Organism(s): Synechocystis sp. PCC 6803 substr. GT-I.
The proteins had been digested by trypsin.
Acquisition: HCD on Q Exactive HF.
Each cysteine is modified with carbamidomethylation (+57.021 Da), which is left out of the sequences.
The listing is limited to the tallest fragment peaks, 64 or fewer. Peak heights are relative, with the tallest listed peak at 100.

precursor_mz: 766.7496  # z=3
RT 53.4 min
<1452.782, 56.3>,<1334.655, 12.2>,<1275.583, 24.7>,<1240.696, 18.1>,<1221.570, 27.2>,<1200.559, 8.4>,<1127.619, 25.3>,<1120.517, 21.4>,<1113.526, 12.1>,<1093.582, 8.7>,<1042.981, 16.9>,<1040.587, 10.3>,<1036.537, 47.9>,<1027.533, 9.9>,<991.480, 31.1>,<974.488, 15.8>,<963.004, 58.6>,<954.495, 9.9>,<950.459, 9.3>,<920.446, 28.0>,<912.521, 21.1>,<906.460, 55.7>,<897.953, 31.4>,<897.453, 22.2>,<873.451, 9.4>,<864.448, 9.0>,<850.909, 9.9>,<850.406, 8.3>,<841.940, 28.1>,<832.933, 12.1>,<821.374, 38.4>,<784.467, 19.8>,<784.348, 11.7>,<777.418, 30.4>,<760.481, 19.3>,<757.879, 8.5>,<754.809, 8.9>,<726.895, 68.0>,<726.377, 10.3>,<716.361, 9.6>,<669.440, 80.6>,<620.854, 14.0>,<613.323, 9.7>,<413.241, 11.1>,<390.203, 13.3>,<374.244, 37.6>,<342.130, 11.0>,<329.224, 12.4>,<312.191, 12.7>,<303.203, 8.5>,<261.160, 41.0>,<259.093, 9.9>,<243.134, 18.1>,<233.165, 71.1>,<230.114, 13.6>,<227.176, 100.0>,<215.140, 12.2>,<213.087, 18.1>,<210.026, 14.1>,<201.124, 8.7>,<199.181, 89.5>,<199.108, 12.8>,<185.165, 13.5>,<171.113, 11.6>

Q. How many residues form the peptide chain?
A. 20 residues long.

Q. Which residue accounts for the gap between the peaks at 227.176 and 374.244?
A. The interval measures 147.068 and matches phenylalanine (F), residue mass 147.068.

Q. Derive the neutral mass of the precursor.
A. Computed: 2297.227 Da. Method: (m/z − 1.00728) × 3.

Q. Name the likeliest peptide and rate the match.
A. ILFLEETPDLSQQDPIRVGK
Conf.: 99%
Runners-up: none found

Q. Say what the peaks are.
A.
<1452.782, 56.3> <y13>,<1334.655, 12.2> <none>,<1275.583, 24.7> <none>,<1240.696, 18.1> <y11>,<1221.570, 27.2> <none>,<1200.559, 8.4> <none>,<1127.619, 25.3> <y10>,<1120.517, 21.4> <none>,<1113.526, 12.1> <none>,<1093.582, 8.7> <none>,<1042.981, 16.9> <none>,<1040.587, 10.3> <y9>,<1036.537, 47.9> <y18++>,<1027.533, 9.9> <y18-H2O++>,<991.480, 31.1> <none>,<974.488, 15.8> <none>,<963.004, 58.6> <y17++>,<954.495, 9.9> <y17-NH3++>,<950.459, 9.3> <none>,<920.446, 28.0> <none>,<912.521, 21.1> <y8>,<906.460, 55.7> <y16++>,<897.953, 31.4> <y16-NH3++>,<897.453, 22.2> <y16-H2O++>,<873.451, 9.4> <none>,<864.448, 9.0> <none>,<850.909, 9.9> <none>,<850.406, 8.3> <none>,<841.940, 28.1> <y15++>,<832.933, 12.1> <y15-H2O++>,<821.374, 38.4> <none>,<784.467, 19.8> <y7>,<784.348, 11.7> <none>,<777.418, 30.4> <y14++>,<760.481, 19.3> <none>,<757.879, 8.5> <none>,<754.809, 8.9> <none>,<726.895, 68.0> <y13++>,<726.377, 10.3> <none>,<716.361, 9.6> <none>,<669.440, 80.6> <y6>,<620.854, 14.0> <y11++>,<613.323, 9.7> <none>,<413.241, 11.1> <none>,<390.203, 13.3> <internal FLE>,<374.244, 37.6> <b3>,<342.130, 11.0> <none>,<329.224, 12.4> <none>,<312.191, 12.7> <none>,<303.203, 8.5> <y3>,<261.160, 41.0> <internal LF>,<259.093, 9.9> <internal EE>,<243.134, 18.1> <internal LE>,<233.165, 71.1> <internal LF-CO>,<230.114, 13.6> <none>,<227.176, 100.0> <b2>,<215.140, 12.2> <internal LE-CO>,<213.087, 18.1> <internal PD>,<210.026, 14.1> <none>,<201.124, 8.7> <internal LS>,<199.181, 89.5> <a2>,<199.108, 12.8> <internal TP>,<185.165, 13.5> <none>,<171.113, 11.6> <internal TP-CO>

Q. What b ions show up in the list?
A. b2 and b3.

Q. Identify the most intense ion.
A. Assignment for m/z 227.176: b2, i.e. the first 2 residues (IL), charge 1+.

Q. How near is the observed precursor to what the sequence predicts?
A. The error is +0.1 ppm relative to the theoretical m/z of 766.7495.